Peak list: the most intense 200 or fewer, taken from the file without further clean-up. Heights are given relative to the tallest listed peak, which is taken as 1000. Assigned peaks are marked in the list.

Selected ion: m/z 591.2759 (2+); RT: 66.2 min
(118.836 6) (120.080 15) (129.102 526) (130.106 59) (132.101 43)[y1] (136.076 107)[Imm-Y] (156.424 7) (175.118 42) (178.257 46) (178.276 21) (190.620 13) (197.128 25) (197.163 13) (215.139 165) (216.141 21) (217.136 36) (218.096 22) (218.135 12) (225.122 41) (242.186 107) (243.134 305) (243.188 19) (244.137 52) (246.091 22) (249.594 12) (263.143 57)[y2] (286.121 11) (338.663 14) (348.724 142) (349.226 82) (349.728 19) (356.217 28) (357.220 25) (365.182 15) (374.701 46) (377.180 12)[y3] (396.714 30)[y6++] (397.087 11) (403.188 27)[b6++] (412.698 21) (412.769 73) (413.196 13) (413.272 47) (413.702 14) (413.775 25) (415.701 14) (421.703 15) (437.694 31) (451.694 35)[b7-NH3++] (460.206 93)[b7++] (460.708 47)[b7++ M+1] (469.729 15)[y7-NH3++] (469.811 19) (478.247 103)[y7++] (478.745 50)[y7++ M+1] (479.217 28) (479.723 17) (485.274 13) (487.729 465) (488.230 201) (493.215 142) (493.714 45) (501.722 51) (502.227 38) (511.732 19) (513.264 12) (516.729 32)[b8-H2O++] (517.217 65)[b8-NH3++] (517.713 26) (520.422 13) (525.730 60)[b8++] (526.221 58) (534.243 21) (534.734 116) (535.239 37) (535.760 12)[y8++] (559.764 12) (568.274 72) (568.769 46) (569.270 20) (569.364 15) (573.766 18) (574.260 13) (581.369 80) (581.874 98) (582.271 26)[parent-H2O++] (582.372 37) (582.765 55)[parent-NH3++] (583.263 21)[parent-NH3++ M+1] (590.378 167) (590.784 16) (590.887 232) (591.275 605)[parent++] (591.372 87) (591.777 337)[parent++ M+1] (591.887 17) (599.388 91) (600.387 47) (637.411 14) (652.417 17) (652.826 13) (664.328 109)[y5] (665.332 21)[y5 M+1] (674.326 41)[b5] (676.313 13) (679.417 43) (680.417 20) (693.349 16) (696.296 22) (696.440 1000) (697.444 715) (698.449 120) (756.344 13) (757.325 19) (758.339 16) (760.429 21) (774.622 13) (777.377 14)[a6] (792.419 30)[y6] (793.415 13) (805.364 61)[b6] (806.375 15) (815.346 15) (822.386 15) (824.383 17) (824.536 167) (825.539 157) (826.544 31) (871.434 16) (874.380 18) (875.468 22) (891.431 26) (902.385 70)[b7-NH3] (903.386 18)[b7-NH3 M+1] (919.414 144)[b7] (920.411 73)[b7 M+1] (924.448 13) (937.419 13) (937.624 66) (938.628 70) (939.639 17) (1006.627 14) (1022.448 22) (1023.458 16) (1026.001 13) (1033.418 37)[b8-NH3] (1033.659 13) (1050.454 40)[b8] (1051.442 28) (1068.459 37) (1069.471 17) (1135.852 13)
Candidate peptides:
* (pyro)-QDYKRMNML (confident)
Molecular formula: C50H80N14O15S2
Mass error: +0.3 ppm
Matched intensity: 25%
Protein match: RecQ-like DNA helicase BLM (BLM, P54132)
Organism: Homo sapiens
Stretches of unproven order: none

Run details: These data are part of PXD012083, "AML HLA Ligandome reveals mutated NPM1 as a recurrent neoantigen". Species of origin: Homo sapiens. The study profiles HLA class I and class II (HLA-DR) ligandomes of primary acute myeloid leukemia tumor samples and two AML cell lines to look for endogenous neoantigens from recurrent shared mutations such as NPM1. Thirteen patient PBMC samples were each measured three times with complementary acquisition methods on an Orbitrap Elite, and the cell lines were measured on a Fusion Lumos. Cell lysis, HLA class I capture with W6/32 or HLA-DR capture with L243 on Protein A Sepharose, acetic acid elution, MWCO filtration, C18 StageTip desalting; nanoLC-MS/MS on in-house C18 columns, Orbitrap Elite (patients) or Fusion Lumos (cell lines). The sample: clinical group: acute myeloid leukemia; extract: HLA-bound peptides (immunoprecipitation). No protease digestion was performed before the peptides were measured. Fragmentation: HCD.